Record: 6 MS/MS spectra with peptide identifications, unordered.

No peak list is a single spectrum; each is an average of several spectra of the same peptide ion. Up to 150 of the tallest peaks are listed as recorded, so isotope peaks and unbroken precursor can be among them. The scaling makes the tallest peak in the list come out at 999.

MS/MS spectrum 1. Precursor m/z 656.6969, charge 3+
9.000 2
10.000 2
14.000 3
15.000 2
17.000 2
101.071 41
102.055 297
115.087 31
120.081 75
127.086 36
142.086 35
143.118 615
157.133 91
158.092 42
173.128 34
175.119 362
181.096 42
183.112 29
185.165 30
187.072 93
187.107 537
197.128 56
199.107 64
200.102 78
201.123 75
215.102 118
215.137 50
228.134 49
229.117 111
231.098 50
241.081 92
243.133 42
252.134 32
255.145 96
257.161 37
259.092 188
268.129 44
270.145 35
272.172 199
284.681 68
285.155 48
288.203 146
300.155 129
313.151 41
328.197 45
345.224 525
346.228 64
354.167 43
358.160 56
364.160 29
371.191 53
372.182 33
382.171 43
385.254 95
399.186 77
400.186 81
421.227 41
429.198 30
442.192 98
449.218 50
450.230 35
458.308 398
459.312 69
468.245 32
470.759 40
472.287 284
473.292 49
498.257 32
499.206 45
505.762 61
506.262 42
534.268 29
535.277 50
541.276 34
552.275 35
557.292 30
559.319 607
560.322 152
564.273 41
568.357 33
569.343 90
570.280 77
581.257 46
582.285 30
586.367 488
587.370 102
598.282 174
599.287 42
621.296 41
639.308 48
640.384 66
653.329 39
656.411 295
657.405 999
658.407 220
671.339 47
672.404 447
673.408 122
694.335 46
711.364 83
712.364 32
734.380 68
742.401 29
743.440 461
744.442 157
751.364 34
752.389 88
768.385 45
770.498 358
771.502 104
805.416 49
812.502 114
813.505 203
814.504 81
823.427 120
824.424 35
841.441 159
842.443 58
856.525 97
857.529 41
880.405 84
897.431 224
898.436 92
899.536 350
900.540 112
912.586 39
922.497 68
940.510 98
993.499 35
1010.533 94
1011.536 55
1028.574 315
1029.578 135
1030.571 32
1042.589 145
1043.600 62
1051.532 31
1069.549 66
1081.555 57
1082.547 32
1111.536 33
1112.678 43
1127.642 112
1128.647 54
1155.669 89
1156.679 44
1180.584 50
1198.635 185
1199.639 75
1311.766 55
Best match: GIGGPSTSIAVEELAQLGIR (confidence 99%)
Fragment matches: 101.071 immonium Q | 102.055 immonium E | 143.118 a2+ | 158.092 y1-NH3+ | 173.128 int(SI-CO) | 175.119 y1+ | 183.112 int(SI-H2O) | 200.102 int(AQ) | 201.123 int(SI) | 215.137 int(EL-CO) | 228.134 b3+ | 229.117 int(VE) | 231.098 int(EE-CO) | 241.081 int(EE-H2O) | 243.133 int(EL) | 257.161 a4+ | 259.092 int(EE) | 285.155 b4+ | 288.203 y2+ | 300.155 int(AVE) | 328.197 y3-NH3+ | 345.224 y3+ | 346.228 y3+ iso1 | 354.167 int(EEL-H2O) | 358.160 int(VEE) | 372.182 int(EEL) | 429.198 int(AVEE) | 458.308 y4+ | 459.312 y4+ iso1 | 552.275 b7-H2O+ | 557.292 int(PSTSIA) | 569.343 y5-NH3+ | 586.367 y5+ | 587.370 y5+ iso1 | 639.308 b8-H2O+ | 640.384 y6-NH3+ | 752.389 b9-H2O+ | 823.427 b10-H2O+ | 824.424 b10-H2O+ iso1 | 841.441 b10+ | 842.443 b10+ iso1 | 899.536 y8+ | 900.540 y8+ iso1 | 922.497 b11-H2O+ | 940.510 b11+ | 1028.574 y9+ | 1029.578 y9+ iso1 | 1030.571 y9+ iso2 | 1051.532 b12-H2O+ | 1069.549 b12+ | 1127.642 y10+ | 1128.647 y10+ iso1 | 1180.584 b13-H2O+ | 1311.766 y12+

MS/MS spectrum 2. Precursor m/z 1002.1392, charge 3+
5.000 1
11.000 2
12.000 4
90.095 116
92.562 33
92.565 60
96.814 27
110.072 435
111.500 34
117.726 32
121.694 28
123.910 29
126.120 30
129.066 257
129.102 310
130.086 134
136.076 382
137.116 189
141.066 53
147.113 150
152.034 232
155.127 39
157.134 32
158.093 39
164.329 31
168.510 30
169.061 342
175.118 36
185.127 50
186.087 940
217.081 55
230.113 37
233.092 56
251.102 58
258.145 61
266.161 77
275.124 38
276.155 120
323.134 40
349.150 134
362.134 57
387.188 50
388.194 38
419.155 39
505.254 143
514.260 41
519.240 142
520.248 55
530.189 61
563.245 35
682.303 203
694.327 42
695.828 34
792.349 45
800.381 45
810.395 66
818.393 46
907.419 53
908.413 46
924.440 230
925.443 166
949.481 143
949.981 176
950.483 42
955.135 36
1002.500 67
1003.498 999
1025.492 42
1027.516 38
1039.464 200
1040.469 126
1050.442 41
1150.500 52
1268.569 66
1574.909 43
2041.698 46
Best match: GQYSELQNHHKTEALTQN(deam)NKYNEEK (confidence 85%); else another sequence or form (confidence 15%)
Fragment matches: 110.072 immonium H | 129.102 y1-H2O+ | 130.086 y1-NH3+ | 136.076 immonium Y | 147.113 y1+ | 157.134 int(AL-CO) | 158.093 a2+ | 169.061 b2-NH3+ | 185.127 int(AL) | 186.087 b2+ | 217.081 int(SE) | 230.113 int(TQ) | 233.092 int(YS-H2O) | 251.102 int(YS) | 258.145 y2-H2O+ | 266.161 int(HK) | 275.124 int(HH) | 276.155 y2+ | 349.150 b3+ | 387.188 y3-H2O+ | 419.155 b4-NH3+ | 519.240 y4+ | 520.248 int(NKYN) | 682.303 y5+ | 810.395 y6+ | 907.419 y7-NH3+ | 908.413 y7-NH3+ iso1 | 924.440 y7+ | 925.443 y7+ iso1 | 1039.464 y8+ | 1040.469 y8+ iso1 | 1150.500 y9-NH3+ | 1268.569 y10+

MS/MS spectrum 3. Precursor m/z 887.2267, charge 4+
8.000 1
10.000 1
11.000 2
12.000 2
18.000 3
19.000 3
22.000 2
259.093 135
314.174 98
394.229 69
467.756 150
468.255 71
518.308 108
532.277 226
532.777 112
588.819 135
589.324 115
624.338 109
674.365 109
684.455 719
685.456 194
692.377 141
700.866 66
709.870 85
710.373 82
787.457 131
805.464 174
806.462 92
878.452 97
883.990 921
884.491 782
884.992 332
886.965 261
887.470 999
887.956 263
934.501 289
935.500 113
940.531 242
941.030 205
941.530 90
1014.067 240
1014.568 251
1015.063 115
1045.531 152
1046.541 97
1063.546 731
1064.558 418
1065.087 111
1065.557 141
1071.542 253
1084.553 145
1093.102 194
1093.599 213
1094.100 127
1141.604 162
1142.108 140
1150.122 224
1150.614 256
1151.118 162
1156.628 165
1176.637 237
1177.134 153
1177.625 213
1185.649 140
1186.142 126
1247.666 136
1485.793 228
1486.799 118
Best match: HPLAVSSLEELANGTFLPAISEIDELDPKGVKR (confidence 90%)
Fragment matches: 259.093 int(EE) | 314.174 int(ELA) | 394.229 b8-H2O++ | 467.756 b9++ | 468.255 b9++ iso1 | 518.308 b5+ | 532.277 b10++ | 532.777 b10++ iso1 | 588.819 b11++ | 589.324 b11++ iso1 | 624.338 b12++ | 674.365 b7-H2O+ | 684.455 y6+ | 685.456 y6+ iso1 | 692.377 b7+ | 700.866 b14-H2O++ | 709.870 b14++ | 710.373 b14++ iso1 | 805.464 b8+ | 806.462 b8+ iso1 | 883.990 y16++ | 884.491 y16++ iso1 | 884.992 y16++ iso2 | 934.501 b9+ | 935.500 b9+ iso1 | 940.531 y17++ | 941.030 y17++ iso1 | 941.530 y17++ iso2 | 1014.067 y18++ | 1014.568 y18++ iso1 | 1015.063 y18++ iso2 | 1045.531 b10-H2O+ | 1046.541 b10-H2O+ iso1 | 1063.546 b10+ | 1064.558 b10+ iso1 | 1065.557 b10+ iso2 | 1093.102 y20++ | 1093.599 y20++ iso1 | 1094.100 y20++ iso2 | 1141.604 y21-NH3++ | 1142.108 y21-NH3++ iso1 | 1150.122 y21++ | 1150.614 y21++ iso1 | 1151.118 y21++ iso2 | 1156.628 y10+ | 1176.637 b11+ | 1177.625 b11+ iso1 | 1185.649 y22++ | 1186.142 y22++ iso1 | 1247.666 b12+ | 1485.793 y13+ | 1486.799 y13+ iso1

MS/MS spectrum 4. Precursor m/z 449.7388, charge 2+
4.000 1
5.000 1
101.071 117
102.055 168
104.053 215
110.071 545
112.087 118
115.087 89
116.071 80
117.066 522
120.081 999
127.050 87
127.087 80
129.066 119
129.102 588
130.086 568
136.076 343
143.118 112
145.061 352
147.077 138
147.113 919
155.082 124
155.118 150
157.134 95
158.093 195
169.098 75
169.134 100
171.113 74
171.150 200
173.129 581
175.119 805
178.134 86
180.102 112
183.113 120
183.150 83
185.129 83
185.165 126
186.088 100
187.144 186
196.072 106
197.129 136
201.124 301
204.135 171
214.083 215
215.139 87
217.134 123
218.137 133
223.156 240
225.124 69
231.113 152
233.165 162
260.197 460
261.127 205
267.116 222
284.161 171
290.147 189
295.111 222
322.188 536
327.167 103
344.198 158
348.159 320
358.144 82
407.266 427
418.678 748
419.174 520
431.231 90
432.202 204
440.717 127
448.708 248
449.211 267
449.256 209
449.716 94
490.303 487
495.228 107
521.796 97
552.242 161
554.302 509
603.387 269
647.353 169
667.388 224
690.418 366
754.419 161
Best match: GSSLM(ox)FLK (confidence 99%)
Fragment matches: 104.053 immonium M | 117.066 a2+ | 120.081 immonium F | 127.050 b2-H2O+ | 129.102 y1-H2O+ | 130.086 y1-NH3+ | 145.061 b2+ | 147.113 y1+ | 214.083 b3-H2O+ | 260.197 y2+ | 327.167 b4-H2O+ | 348.159 int(SLM(ox)) | 407.266 y3+ | 490.303 y4-CH4SO+ | 495.228 int(SLM(ox)F) | 554.302 y4+ | 603.387 y5-CH4SO+ | 667.388 y5+ | 690.418 y6-CH4SO+ | 754.419 y6+

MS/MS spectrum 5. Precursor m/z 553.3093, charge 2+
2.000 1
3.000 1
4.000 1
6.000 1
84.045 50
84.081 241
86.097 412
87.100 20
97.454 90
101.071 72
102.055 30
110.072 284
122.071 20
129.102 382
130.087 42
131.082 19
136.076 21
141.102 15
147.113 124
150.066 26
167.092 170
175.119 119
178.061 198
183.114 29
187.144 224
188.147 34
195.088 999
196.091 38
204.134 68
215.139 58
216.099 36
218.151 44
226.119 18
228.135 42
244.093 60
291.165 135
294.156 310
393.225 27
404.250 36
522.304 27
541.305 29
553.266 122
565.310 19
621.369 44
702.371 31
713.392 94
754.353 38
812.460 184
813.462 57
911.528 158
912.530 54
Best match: GHVVTAHISGK (confidence 99%)
Fragment matches: 84.081 immonium K-NH3 | 86.097 immonium L/I | 87.100 immonium L/I iso1 | 110.072 immonium H | 129.102 y1-H2O+ | 130.087 y1-NH3+ | 147.113 y1+ | 167.092 a2+ | 195.088 b2+ | 196.091 b2+ iso1 | 204.134 y2+ | 291.165 y3+ | 294.156 b3+ | 393.225 b4+ | 404.250 y4+ | 541.305 y5+ | 565.310 b6+ | 702.371 b7+ | 713.392 y7+ | 812.460 y8+ | 813.462 y8+ iso1 | 911.528 y9+ | 912.530 y9+ iso1

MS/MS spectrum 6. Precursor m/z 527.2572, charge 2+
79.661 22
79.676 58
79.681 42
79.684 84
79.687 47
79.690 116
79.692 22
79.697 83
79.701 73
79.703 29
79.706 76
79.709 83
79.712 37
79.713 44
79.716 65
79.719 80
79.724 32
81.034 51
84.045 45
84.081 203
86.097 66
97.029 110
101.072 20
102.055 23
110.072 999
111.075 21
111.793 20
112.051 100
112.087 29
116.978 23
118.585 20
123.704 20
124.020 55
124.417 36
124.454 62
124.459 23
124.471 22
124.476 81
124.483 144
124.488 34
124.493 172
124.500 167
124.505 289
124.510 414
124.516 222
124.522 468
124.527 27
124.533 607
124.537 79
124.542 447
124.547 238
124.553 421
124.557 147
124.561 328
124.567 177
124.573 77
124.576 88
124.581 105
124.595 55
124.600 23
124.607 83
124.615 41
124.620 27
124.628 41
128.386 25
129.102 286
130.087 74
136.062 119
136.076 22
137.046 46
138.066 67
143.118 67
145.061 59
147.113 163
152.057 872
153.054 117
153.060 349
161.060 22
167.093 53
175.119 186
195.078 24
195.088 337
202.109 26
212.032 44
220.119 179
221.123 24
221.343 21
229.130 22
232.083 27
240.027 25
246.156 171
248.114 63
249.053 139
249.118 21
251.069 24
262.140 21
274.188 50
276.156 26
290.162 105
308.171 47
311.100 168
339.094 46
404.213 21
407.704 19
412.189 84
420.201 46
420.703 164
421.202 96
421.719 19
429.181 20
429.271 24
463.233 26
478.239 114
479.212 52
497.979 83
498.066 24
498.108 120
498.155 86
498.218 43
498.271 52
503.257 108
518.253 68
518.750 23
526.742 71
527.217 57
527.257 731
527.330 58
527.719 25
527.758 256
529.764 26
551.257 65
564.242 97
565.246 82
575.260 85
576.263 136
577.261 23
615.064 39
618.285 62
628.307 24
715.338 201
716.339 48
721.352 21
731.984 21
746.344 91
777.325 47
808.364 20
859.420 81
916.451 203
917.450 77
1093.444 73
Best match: HGLQDQEAR (confidence 99%)
Fragment matches: 84.045 immonium E-H2O | 86.097 immonium L/I | 101.072 immonium Q | 102.055 immonium E | 110.072 immonium H | 111.075 immonium H iso1 | 112.087 immonium R-NH3 | 167.093 a2+ | 175.119 y1+ | 195.088 b2+ | 229.130 y2-NH3+ | 246.156 y2+ | 290.162 b3-H2O+ | 308.171 b3+ | 503.257 y4+ | 518.253 precursor-H2O++ | 518.750 precursor-H2O++ iso1 | 527.257 precursor++ | 527.758 precursor++ iso1 | 551.257 b5+ | 618.285 y5+ | 746.344 y6+ | 808.364 b7+ | 859.420 y7+ | 916.451 y8+ | 917.450 y8+ iso1

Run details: The sample analysed here came from Escherichia coli. Fragment ions were generated by HCD.